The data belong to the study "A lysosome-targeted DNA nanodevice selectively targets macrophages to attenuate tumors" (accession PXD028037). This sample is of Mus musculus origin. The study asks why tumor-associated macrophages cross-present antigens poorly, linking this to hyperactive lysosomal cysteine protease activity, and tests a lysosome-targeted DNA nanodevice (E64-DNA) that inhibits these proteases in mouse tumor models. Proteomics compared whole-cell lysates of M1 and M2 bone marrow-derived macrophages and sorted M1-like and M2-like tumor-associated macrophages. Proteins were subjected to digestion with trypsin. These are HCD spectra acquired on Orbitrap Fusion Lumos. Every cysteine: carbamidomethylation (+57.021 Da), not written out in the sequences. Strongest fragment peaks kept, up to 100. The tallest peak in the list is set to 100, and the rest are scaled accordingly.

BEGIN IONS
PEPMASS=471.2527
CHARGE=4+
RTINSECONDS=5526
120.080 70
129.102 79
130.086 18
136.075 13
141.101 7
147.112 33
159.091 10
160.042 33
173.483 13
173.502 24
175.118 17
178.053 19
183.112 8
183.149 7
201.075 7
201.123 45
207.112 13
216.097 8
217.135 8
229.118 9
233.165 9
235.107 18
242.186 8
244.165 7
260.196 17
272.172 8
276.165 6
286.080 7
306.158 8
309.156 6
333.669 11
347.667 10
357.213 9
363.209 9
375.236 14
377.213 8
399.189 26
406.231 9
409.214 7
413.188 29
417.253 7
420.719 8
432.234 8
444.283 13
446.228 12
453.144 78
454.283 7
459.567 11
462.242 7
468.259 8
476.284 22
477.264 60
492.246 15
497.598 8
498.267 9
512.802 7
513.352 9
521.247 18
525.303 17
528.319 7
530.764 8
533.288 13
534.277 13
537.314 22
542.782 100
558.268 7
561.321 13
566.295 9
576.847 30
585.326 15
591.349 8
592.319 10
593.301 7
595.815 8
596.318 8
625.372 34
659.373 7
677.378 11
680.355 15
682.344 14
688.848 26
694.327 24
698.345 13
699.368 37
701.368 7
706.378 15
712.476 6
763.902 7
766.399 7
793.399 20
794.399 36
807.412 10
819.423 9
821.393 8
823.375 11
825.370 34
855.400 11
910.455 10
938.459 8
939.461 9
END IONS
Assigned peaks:
- 147.112: y1 +K
- 260.196: y2 +I
- 454.283: y4 +GH
- 363.209: y6²⁺ +RD
- 420.719: y7²⁺ +D
- 477.264: y8²⁺ +L
- 542.782: y9²⁺ +M
- 592.319: y10²⁺ +V
- 229.118: b2 +DL
- 357.213: b3 +K
- 585.326: b5 +LD
- 699.368: b6 +N
- 129.102: y1-H2O
- 130.086: y1-NH3
- 242.186: y2-H2O
- 468.259: y8-H2O²⁺
- 534.277: y9-NH3²⁺
- 698.345: y12-NH3²⁺
- 682.344: b6-NH3
- 201.123: a2
Peptide candidates:
1. DLKLDNVMLDRDGHIK 99%
Molecular formula: C80H136N24O26S | Theoretical neutral mass: 1880.9778 Da | Precursor error: +2.0 ppm | Matched intensity: 31% | Bond coverage: 11 of 15 | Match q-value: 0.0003 | Source protein: Protein kinase C delta type (Prkcd, P28867) | Residues: 471-486 | Taxon: Mus musculus | Measured neutral mass: 1880.982 Da | Stretches of unproven order: D1-L2, L4-D5, R11-D12, G13-H14